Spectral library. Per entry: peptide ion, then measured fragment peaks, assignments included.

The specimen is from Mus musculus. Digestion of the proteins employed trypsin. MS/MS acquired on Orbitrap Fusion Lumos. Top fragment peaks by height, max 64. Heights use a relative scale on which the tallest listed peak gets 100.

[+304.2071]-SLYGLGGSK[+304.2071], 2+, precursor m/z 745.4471
110.071[24]
112.087[9]
136.075[23] (Imm-Y)
158.092[11]
173.149[11]
175.119[73]
229.118[9]
230.170[67]
232.176[8]
270.108[7]
288.203[12]
305.214[60] (intact tag)
316.151[10]
323.225[18]
362.235[35]
364.252[12] (a1)
370.171[10]
376.251[10]
376.287[18]
386.207[8]
388.288[19]
392.246[61] (b1)
404.282[32]
427.193[17]
432.241[14]
444.219[13]
451.319[39] (y1)
477.335[10] (a2)
487.319[8] (b2-18)
490.294[8]
497.303[23]
505.330[39] (b2)
525.298[38]
538.352[9] (y2)
543.288[100]
595.373[7] (y3)
598.388[8]
603.378[12]
640.400[13] (a3)
652.394[27] (y4)
660.367[19]
668.392[25] (b3)
688.361[20]
716.465[10]
719.426[13]
725.415[29] (b4)
728.919[7]
765.479[8] (y5)
810.506[10] (a5)
822.500[19] (y6)
838.500[14] (b5)
858.430[16]
859.448[18]
895.520[11] (b6)
947.538[18]
985.567[8] (y7)
1299.694[11]
1300.710[13]
1316.711[7]
1329.728[12]
1331.741[8]
1332.692[16]
1333.756[18]
1334.697[39]
Confidence in the match: confident, 99%

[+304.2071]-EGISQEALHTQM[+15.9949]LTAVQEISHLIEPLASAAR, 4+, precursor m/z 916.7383
110.071[82] (Imm-H)
120.081[19]
136.075[17]
159.091[10]
167.081[7]
169.097[7]
175.119[34] (y1)
183.149[16] (int. PL-28)
211.144[14] (int. PL)
212.103[9] (int. TQ-18)
216.098[8] (int. SQ)
223.155[12] (int. LH-28)
225.098[16] (int. SH)
227.102[7] (int. EP)
230.113[11] (int. TQ)
230.170[16]
239.113[9] (int. HT)
240.098[9] (int. QE-18)
241.082[10]
251.150[14] (int. LH)
258.108[17] (int. QE)
282.181[16] (int. PLA)
305.214[15] (intact tag)
323.225[13]
338.182[13] (int. ISH)
346.223[9]
351.203[11]
388.287[10]
392.246[10]
418.298[10]
434.257[15] (b1)
451.320[30]
491.278[19] (b2)
505.331[16]
542.292[8]
548.374[9]
576.367[12] (a3)
604.362[47] (b3)
635.340[9] (b9(2+))
668.374[10] (y7-17)
685.399[100] (y7)
685.868[13] (b10(2+))
691.390[7] (b4)
740.885[7] (b11-18(2+))
814.441[25] (y8)
819.452[12] (b5)
921.477[12] (b14-18(2+))
925.493[10]
927.525[73] (y9)
943.523[7]
948.493[31] (b6)
956.994[7] (b15-18(2+))
1019.532[47] (b7)
1040.609[45] (y10)
1132.617[38] (b8)
1177.667[22] (y11)
1264.699[36] (y12)
1269.674[9] (b9)
1377.787[7] (y13)
1498.780[21] (b11)
1581.821[31] (b12-64)
1645.818[13] (b12)
1777.937[20]
1930.988[12] (b15)
Confidence in the match: confident, 99%

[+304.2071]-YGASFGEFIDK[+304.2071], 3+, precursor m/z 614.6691
110.071[4]
120.081[100] (Imm-F)
136.076[3] (Imm-Y)
156.102[2]
170.045[4]
175.119[2]
187.071[12] (int. GE)
205.097[4] (int. FG)
207.113[3] (int. SF-28)
219.134[2]
230.170[16]
231.113[3]
232.177[2]
233.128[2]
233.165[11] (int. FI-28)
235.108[3] (int. SF)
249.123[3] (int. EF-28)
261.160[2] (int. FI)
277.118[2] (int. EF)
288.134[2]
292.129[2] (int. SFG)
305.214[13] (intact tag)
323.225[3]
334.140[8] (int. FGE)
388.288[6]
404.283[2]
418.298[3]
434.257[5]
435.228[2]
440.283[5] (a1)
450.317[2]
451.320[53] (y1)
461.304[2]
468.278[16] (b1)
525.299[13] (b2)
547.341[3]
548.339[5] (y2-18)
564.404[2]
565.344[4]
566.347[100] (y2)
568.342[7] (a3)
576.332[2]
596.336[31] (b3)
618.378[4]
655.373[6] (a4)
664.356[2]
665.358[38] (b4-18)
679.431[31] (y3)
682.366[3]
683.368[63] (b4)
784.431[7]
802.441[9] (a5)
812.426[14] (b5-18)
826.499[9] (y4)
830.436[19] (b5)
861.463[2]
862.465[5]
880.462[2]
887.458[39] (b6)
988.505[15] (a7)
998.491[2] (b7-18)
1016.499[70] (b7)
1135.573[5] (a8)
1163.567[8] (b8)
Confidence in the match: confident, 99%

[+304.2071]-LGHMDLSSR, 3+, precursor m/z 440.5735
110.071[100] (Imm-H)
112.087[2] (Imm-R-17)
115.086[2]
116.070[2]
120.069[2]
120.081[5]
136.076[9]
158.092[11] (y1-17)
167.093[6] (int. GH-28)
175.119[19] (y1)
178.061[2]
193.108[3]
195.087[7] (int. GH)
201.123[6] (int. LS)
221.640[2]
228.134[2]
229.118[3] (int. DL)
230.170[10]
232.177[2]
245.124[7] (y2-17)
247.074[6] (int. MD)
262.151[4] (y2)
292.695[15]
298.139[2]
299.139[2]
301.129[2]
305.214[26] (intact tag)
306.693[7] (b3(2+))
314.146[2]
321.209[4]
332.156[8] (y3-17)
349.183[10] (y3)
360.158[2] (int. MDL)
362.236[2]
388.289[3]
390.303[11] (a1)
392.246[2]
409.230[3]
418.298[28] (b1)
420.241[22]
429.726[9] (b5(2+))
442.272[3]
444.256[4] (y4-18)
445.240[3] (y4-17)
451.319[24]
462.267[43] (y4)
474.317[5]
475.319[85] (b2)
555.310[6]
559.283[3] (y5-18)
560.267[3] (y5-17)
577.293[33] (y5)
579.378[2]
583.304[11]
584.383[7] (a3)
598.388[8]
608.302[10]
612.378[7] (b3)
690.322[3] (y6-18)
708.333[34] (y6)
724.432[4]
845.392[8] (y7)
879.557[15]
902.413[14] (y8)
Confidence in the match: confident, 99%

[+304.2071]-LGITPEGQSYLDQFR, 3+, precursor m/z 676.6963
110.071[8]
120.081[34] (Imm-F)
136.075[11] (Imm-Y)
159.091[9]
175.119[12] (y1)
181.588[7]
199.107[15]
227.102[22]
230.170[17]
233.165[6]
270.072[8]
272.175[7]
284.124[7] (int. PEG)
287.098[11]
300.170[6]
301.151[6]
305.214[17] (intact tag)
320.124[7]
355.161[9]
371.135[7]
372.118[6]
376.288[11]
388.161[7]
388.288[6]
389.145[41]
404.283[6]
406.172[11]
417.140[24]
418.298[16] (b1)
450.245[24] (y3)
451.320[37]
475.320[41] (b2)
502.229[16]
507.338[14]
508.341[100]
519.256[7]
539.351[7]
548.372[7]
560.409[14] (a3)
565.272[12] (y4)
588.404[34] (b3)
620.422[6]
621.425[47]
671.441[10] (b4-18)
678.356[12] (y5)
689.451[41] (b4)
709.350[36]
755.403[10]
779.367[8]
806.502[6]
807.504[45]
813.388[6]
841.420[15] (y6)
878.438[7]
920.587[8]
924.522[6]
928.451[26] (y7)
935.445[26]
1048.528[7]
1113.531[20] (y9)
1141.564[9]
1242.573[7] (y10)
1296.683[8]
1339.623[7] (y11)
Confidence in the match: confident, 99%

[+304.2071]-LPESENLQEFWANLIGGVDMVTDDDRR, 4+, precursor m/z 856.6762
120.081[10] (Imm-F)
159.091[20] (Imm-W)
175.119[17] (y1)
186.087[7] (int. AN)
199.071[4] (int. ES-18)
200.139[9] (int. NL-28)
217.082[6] (int. ES)
226.082[4]
228.134[7] (int. NL)
242.150[5] (int. LQ)
258.108[9] (int. QE)
296.125[5]
299.171[8] (int. ANL)
305.214[10] (intact tag)
306.160[4] (int. FW-28)
313.209[5] (y2-18)
314.193[4] (y2-17)
331.125[5] (int. SEN)
331.220[24] (y2)
334.155[6] (int. FW)
372.166[9] (int. WAN)
390.303[17] (a1)
405.176[4] (int. QEF)
411.210[5]
418.298[100] (b1)
428.236[5] (y3-18)
446.246[8] (y3)
451.320[7]
557.220[6] (int. PESEN)
561.274[9] (y4)
644.394[42] (b3)
713.415[16] (b4-18)
731.425[21] (b4)
760.320[4] (y6-17)
842.458[11] (b5-18)
860.468[33] (b5)
946.516[4] (a6)
956.500[4] (b6-18)
971.433[4]
974.509[51] (b6)
990.434[6] (y8-17)
1007.456[22] (y8)
1087.594[29] (b7)
1198.629[5] (b8-17)
1275.561[7]
1299.564[5]
1318.569[17] (y12-17)
1327.670[6] (b9-17)
1335.594[19] (y12)
1344.695[11] (b9)
1431.653[5] (y13-17)
1448.678[19] (y13)
1561.762[9] (y14)
1658.780[6] (y15-17)
1675.805[20] (y15)
1746.842[37] (y16)
1932.920[32] (y17)
2062.972[4] (y18-17)
2079.987[32] (y18)
2192.018[9] (y19-17)
2209.031[21] (y19)
2302.052[4]
2320.066[12] (y20-17)
2337.087[11] (y20)
Confidence in the match: confident, 99%